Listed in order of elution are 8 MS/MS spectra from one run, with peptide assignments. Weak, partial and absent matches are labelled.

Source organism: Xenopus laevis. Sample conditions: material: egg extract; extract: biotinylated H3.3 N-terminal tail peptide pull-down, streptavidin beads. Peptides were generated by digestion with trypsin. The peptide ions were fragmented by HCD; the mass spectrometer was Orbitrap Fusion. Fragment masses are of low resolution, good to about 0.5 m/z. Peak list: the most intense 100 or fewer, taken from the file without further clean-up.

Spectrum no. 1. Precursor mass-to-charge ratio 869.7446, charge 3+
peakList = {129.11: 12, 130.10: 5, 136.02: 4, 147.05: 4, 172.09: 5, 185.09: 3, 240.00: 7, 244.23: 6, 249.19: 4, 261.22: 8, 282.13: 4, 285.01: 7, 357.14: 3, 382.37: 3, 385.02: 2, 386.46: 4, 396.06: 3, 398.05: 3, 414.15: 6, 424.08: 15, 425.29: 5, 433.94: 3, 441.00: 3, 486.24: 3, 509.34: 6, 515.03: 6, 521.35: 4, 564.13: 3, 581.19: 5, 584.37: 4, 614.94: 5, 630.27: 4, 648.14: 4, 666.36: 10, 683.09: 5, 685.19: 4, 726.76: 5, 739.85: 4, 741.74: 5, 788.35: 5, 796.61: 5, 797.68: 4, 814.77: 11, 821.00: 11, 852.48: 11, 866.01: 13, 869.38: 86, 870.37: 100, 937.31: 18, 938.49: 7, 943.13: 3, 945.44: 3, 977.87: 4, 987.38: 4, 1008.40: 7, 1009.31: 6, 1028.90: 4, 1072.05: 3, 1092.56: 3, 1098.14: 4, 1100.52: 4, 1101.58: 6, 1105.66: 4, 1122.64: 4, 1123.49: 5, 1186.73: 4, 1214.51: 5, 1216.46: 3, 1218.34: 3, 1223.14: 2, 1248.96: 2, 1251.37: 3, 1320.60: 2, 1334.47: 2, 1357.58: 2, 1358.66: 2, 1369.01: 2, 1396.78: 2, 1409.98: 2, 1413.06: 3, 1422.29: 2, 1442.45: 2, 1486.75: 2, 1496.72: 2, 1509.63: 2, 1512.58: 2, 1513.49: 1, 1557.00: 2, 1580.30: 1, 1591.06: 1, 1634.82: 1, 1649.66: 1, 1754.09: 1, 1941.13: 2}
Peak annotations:
147.05 y1
261.22 y2
424.08 y3
666.36 y5
398.05 y6^2
866.01 y7
433.94 y7^2
937.31 y8
1008.40 y9
1122.64 y10
1509.63 y14
1218.34 y23^2
172.09 b2
285.01 b3
414.15 b4
1357.58 b14
1092.56 b22^2
129.11 y1-H2O
648.14 y5-H2O
396.06 b4-H2O
136.02 immonium Y
938.49 y8 iso1
1358.66 b14 iso1
Possible sequences:
* GNLEKPASTEAN[+0.9840]GSQNAAAEELYNK [moderate, 80%]
* GNLEKPASTEANGSQN[+0.9840]AAAEELYNK [very weak, 10%]
* GNLEKPASTEANGSQ[+0.9840]NAAAEELYNK [very weak, 5%]
Localization is not certain.
Species: Xenopus laevis

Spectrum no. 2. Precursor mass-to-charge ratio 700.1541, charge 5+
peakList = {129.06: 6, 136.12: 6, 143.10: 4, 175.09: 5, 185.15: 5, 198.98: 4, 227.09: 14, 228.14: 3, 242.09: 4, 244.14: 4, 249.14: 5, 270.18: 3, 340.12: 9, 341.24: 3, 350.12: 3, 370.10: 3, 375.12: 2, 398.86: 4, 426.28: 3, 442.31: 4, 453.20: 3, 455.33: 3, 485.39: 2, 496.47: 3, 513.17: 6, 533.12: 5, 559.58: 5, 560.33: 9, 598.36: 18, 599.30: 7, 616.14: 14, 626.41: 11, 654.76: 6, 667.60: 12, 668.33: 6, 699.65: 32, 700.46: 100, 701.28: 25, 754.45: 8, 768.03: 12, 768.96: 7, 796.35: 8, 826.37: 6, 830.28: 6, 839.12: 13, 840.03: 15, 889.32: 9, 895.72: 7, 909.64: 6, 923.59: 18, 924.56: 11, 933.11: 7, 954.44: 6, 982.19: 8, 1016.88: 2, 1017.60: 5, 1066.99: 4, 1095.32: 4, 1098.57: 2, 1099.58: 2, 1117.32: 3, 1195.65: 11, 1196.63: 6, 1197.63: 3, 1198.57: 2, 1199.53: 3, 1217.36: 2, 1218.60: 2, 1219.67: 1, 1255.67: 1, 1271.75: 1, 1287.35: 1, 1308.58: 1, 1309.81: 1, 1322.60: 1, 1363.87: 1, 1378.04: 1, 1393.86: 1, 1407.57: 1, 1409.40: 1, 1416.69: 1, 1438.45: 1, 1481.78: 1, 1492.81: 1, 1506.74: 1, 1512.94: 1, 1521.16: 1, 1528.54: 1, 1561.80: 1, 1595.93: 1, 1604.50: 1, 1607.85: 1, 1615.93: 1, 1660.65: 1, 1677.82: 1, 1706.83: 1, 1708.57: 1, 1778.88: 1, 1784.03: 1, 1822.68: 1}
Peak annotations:
513.17 y5
626.41 y6
826.37 y8
954.44 y9
1098.57 y11
1195.65 y12
598.36 y12^2
1308.58 y13
270.18 b3
455.33 b5
1677.82 b15
889.32 b16^2
982.19 b18^2
1095.32 b20^2
1492.81 b28^2
1521.16 b29^2
129.06 y1-H2O
1615.93 y16-H2O
1416.69 b13-H2O
143.10 a2
242.09 a3
1196.63 y12 iso1
Possible sequences:
* AVVGKQEHQREN[+0.9840]GQDVSVPELPSGQTVIGHDGK [moderate, 65%]
* AVVGKQEHQ[+0.9840]RENGQDVSVPELPSGQTVIGHDGK [very weak, 10%]
* AVVGKQEHQRENGQ[+0.9840]DVSVPELPSGQTVIGHDGK [very weak, 10%]
* AVVGKQ[+0.9840]EHQRENGQDVSVPELPSGQTVIGHDGK [very weak, 5%]
Localization is not certain.

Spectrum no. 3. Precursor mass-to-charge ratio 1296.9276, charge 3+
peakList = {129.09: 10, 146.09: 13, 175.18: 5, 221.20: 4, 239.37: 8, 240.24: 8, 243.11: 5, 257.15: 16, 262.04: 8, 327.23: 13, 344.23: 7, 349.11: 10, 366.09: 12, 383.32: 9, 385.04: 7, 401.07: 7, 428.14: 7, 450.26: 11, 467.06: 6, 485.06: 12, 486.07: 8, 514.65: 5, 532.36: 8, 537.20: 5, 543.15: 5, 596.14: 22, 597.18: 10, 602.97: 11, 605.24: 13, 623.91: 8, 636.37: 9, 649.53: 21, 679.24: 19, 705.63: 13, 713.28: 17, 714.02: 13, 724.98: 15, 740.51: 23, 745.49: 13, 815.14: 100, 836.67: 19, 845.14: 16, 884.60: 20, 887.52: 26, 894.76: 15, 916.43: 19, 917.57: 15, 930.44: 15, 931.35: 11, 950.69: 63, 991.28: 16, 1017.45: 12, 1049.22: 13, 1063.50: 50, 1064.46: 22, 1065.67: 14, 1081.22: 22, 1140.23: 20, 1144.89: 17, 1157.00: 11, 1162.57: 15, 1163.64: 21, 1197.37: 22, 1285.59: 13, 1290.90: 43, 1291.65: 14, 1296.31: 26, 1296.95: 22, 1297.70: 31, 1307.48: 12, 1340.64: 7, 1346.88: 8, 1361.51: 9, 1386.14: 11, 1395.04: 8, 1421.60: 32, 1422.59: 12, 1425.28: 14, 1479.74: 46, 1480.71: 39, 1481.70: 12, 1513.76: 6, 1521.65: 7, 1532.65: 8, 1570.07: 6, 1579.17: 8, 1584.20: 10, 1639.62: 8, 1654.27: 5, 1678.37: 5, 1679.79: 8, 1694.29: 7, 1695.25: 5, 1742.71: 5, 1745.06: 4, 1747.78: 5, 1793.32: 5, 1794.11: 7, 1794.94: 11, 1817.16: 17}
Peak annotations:
262.04 y2
349.11 y3
815.14 y7
916.43 y8
1063.50 y9
532.36 y9^2
1162.57 y10
1346.88 y12
1532.65 y14
1679.79 y15
1794.94 y16
1197.37 y21^2
1421.60 y25^2
1521.65 y27^2
1579.17 y28^2
1694.29 y30^2
1745.06 y31^2
1163.64 y31^3
1817.16 y33^2
257.15 b2
344.23 b3
401.07 b4
1307.48 b24^2
240.24 b2-NH3
327.23 b3-NH3
383.32 b4-H2O
930.44 b9-H2O
1290.90 precursor-H2O^3
931.35 b9-H2O iso1
1064.46 y9 iso1
Possible sequences:
* QQSGTETDTVTFEASQQQQN[+0.9840]FGEALVFTNSQHSSR [very weak, 30%]
* QQSGTETDTVTFEASQQ[+0.9840]QQNFGEALVFTNSQHSSR [very weak, 15%]
* QQSGTETDTVTFEASQQQ[+0.9840]QNFGEALVFTNSQHSSR [very weak, 15%]
* QQSGTETDTVTFEASQ[+0.9840]QQQNFGEALVFTNSQHSSR [very weak, 15%]
* other [very weak, 25%]
Localization is not certain.

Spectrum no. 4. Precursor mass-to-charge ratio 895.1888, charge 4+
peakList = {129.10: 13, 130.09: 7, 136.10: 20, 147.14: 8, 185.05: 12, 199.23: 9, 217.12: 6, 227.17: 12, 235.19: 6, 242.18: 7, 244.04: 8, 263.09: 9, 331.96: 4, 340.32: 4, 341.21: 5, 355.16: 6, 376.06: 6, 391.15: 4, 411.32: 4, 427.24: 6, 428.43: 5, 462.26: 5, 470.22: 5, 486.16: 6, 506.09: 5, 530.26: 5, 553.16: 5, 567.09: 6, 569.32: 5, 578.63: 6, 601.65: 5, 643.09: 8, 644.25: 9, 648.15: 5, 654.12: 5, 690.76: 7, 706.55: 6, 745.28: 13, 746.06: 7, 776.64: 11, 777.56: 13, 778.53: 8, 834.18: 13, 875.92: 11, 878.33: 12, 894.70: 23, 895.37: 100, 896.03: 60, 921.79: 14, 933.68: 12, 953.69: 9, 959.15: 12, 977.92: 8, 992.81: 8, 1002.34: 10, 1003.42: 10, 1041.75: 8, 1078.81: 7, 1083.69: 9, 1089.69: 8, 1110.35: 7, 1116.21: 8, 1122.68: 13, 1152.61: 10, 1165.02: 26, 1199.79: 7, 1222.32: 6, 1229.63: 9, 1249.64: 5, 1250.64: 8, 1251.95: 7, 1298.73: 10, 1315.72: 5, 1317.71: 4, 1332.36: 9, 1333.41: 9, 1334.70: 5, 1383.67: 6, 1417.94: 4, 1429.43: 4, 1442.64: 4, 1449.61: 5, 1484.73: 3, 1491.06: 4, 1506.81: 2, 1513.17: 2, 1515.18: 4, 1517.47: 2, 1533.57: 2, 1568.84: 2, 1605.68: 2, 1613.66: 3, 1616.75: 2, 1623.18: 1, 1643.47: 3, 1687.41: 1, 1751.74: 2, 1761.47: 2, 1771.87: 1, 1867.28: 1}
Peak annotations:
654.12 y6
1002.34 y17^2
1165.02 y20^2
1332.36 y23^2
921.79 y24^3
227.17 b2
340.32 b3
411.32 b4
1249.64 b12
1568.84 b28^2
1751.74 y15-H2O
199.23 a2
136.10 immonium Y
Possible sequences:
* LLLASTSEVYGDPEVHPQSEEYWGHVN[+0.9840]PIGPR [very weak, 30%]
* LLLASTSEVYGDPEVHPQ[+0.9840]SEEYWGHVNPIGPR [very weak, 30%]
* LLLASTSEVYGDPEVHPQSEEYWGHVNPIGPR selected as M+1 [very weak, 25%]

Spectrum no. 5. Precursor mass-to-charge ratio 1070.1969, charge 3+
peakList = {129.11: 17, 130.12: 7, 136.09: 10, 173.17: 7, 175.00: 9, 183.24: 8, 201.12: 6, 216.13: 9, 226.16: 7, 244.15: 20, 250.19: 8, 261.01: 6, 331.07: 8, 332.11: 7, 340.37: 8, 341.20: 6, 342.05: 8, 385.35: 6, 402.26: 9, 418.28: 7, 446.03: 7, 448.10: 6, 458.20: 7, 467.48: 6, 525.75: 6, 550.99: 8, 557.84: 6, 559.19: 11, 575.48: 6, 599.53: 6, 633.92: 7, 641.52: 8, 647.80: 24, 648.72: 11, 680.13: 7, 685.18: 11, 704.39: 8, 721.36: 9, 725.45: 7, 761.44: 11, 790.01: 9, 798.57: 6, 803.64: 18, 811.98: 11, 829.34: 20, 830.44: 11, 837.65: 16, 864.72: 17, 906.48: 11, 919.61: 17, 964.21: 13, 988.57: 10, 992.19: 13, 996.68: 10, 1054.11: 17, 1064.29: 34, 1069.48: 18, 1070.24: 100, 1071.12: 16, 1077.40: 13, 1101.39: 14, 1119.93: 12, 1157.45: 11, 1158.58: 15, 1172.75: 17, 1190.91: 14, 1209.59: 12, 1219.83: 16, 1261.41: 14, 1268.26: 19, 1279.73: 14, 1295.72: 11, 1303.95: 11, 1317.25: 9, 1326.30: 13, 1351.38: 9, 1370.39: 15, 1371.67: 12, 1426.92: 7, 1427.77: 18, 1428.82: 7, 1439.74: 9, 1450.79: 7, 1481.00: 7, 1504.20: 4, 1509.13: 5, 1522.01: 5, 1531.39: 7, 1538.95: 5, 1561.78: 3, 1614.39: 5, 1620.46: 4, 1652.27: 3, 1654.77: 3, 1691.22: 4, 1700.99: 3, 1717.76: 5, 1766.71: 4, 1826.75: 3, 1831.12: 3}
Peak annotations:
250.19 y2
829.34 y7
1101.39 y10
1370.39 y13
1427.77 y14
1261.41 y24^2
1538.95 y29^2
331.07 b3
446.03 b4
559.19 b5
458.20 b8^2
1157.45 b10
647.80 b11^2
704.39 b12^2
761.44 b13^2
811.98 b14^2
919.61 b17^2
1054.11 b20^2
906.48 b26^3
1531.39 b29^2
175.00 a2
996.68 b19^2 or y28-H2O^3
830.44 y7 iso1
1428.82 y14 iso1
Possible sequences:
* MAQDLKEVIEHLNTSAGPGDASNPLQQICK selected as M+1 [moderate, 80%]
* MAQDLKEVIEHLNTSAGPGDASN[+0.9840]PLQQICK [very weak, 5%]
* other [very weak, 15%]

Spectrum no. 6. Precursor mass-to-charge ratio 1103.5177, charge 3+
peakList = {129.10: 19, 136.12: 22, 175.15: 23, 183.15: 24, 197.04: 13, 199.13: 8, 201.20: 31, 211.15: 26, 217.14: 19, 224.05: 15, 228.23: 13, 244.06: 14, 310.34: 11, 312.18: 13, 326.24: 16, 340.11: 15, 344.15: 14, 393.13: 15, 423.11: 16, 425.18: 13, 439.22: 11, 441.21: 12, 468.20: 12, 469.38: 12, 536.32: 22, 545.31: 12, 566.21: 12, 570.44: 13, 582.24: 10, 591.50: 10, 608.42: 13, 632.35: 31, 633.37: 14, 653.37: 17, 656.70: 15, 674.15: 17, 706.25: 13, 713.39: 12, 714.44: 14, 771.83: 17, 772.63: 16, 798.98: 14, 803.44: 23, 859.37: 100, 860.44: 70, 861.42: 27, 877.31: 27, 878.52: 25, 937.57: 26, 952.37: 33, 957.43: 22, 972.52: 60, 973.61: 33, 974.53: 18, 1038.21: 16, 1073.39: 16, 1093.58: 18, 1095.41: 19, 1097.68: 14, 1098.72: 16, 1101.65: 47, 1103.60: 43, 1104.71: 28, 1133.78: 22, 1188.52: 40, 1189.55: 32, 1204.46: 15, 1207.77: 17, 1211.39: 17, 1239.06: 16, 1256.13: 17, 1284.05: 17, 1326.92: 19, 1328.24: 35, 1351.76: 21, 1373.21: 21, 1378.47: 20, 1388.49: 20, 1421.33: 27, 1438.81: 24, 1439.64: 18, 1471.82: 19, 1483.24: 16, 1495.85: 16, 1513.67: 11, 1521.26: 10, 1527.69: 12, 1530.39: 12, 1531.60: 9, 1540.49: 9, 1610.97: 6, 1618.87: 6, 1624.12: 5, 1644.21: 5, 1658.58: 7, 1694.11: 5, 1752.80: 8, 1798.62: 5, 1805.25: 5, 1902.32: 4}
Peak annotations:
175.15 y1
545.31 y4
632.35 y5
859.37 y8
972.52 y9
1188.52 y11
1351.76 y12
1438.81 y13
1328.24 y24^2
1540.49 y28^2
344.15 b3
441.21 b4
653.37 b6
211.15 b2-H2O
326.24 b3-H2O
423.11 b4-H2O
536.32 b5-H2O
1752.80 b16-H2O
1373.21 b26-H2O^2
201.20 a2
136.12 immonium Y
633.37 y5 iso1
860.44 y8 iso1
973.61 y9 iso1
1439.64 y13 iso1
Possible sequences:
* EVDPLVYNMSHEDPGSVSYSEIGGLSEQIR selected as M+1 [weak, 45%]
* EVDPLVYN[+0.9840]MSHEDPGSVSYSEIGGLSEQIR [weak, 40%]
* other [very weak, 15%]
A deamidated peptide is hard to tell from a heavier isotope of the unmodified one.

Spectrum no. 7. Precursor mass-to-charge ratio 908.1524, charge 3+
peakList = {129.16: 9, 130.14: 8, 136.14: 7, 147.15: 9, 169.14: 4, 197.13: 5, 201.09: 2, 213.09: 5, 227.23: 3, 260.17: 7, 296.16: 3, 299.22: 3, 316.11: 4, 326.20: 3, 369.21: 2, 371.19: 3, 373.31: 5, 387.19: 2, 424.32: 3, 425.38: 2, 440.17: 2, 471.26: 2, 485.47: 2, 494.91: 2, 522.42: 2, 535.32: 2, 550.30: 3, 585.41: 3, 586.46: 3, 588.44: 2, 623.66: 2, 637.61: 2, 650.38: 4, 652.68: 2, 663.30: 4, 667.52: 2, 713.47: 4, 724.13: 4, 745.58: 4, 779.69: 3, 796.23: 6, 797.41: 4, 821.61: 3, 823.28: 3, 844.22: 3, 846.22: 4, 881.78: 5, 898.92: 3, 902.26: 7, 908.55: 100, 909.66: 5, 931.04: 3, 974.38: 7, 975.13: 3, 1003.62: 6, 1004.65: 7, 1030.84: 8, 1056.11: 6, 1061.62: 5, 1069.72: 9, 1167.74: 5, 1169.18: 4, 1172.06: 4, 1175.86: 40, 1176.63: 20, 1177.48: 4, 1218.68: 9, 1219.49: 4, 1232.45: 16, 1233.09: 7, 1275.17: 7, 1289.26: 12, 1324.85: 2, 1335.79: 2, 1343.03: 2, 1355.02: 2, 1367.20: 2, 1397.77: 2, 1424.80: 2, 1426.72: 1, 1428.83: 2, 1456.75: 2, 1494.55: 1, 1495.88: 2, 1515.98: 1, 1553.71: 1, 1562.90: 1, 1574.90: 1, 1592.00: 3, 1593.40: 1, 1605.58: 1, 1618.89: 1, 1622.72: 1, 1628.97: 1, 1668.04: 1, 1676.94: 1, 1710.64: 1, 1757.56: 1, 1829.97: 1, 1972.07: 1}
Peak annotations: -
Possible sequences: no confident match

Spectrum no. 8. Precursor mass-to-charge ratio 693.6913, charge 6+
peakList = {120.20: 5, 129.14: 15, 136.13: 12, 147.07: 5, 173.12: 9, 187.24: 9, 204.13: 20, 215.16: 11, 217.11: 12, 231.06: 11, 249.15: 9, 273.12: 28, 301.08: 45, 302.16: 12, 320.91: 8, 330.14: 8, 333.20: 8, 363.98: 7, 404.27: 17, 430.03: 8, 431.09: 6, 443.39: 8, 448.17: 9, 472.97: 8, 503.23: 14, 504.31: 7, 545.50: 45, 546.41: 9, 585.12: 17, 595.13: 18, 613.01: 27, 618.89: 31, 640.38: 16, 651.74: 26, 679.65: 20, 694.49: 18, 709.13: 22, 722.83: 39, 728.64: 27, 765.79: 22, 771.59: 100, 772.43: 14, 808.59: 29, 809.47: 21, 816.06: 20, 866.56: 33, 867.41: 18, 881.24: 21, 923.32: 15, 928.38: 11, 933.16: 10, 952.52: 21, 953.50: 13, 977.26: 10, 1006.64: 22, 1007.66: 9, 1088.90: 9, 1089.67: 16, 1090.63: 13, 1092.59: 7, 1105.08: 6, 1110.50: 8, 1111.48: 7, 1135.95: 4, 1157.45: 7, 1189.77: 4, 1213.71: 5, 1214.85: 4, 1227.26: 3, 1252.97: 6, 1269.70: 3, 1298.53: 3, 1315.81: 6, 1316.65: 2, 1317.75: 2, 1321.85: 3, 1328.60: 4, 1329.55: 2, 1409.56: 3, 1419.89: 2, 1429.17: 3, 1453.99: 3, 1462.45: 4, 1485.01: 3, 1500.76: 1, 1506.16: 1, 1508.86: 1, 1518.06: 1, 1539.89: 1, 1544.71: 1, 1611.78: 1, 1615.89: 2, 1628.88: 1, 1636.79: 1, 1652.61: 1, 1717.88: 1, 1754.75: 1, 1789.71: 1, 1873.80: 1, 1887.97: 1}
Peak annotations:
147.07 y1
204.13 y2
333.20 y3
404.27 y4
503.23 y5
640.38 y6
320.91 y6^2
952.52 y9
1089.67 y10
545.50 y10^2
595.13 y11^2
709.13 y13^2
816.06 y15^2
866.56 y16^2
301.08 b2
448.17 b3
1615.89 b13
808.59 b13^2
618.89 b15^3
977.26 b16^2
728.64 b18^3
771.59 b19^3
881.24 b22^3
1485.01 b25^2
129.14 y1-H2O
273.12 a2
120.20 immonium F
136.13 immonium Y
953.50 y9 iso1
1090.63 y10 iso1
Possible sequences:
* HYFIEVNSRLQVEHTVTEEITDVDLVHAQIHVAEGK selected as M+1 [very weak, 30%]
* HYFIEVNSRLQ[+0.9840]VEHTVTEEITDVDLVHAQIHVAEGK [very weak, 20%]
* HYFIEVN[+0.9840]SRLQVEHTVTEEITDVDLVHAQIHVAEGK [very weak, 20%]
* other [very weak, 30%]